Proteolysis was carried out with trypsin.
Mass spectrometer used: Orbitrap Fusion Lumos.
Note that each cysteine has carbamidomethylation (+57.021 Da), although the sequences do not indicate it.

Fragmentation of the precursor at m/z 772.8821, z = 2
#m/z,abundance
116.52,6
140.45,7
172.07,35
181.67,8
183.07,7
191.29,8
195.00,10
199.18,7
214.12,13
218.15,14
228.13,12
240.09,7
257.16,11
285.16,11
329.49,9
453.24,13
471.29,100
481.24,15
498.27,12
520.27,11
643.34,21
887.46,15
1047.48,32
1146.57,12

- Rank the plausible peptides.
  #1 GNINVCLMGDPGVAK (confidence 99%)

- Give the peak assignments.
  471.29 -> y5, 172.07 -> b2, 643.34 -> y7, 887.46 -> y9, 481.24 -> b5-NH3, 218.15 -> y2, 214.12 -> int NV, 228.13 -> int NI, 498.27 -> b5, 1146.57 -> y11, 257.16 -> a3, 285.16 -> b3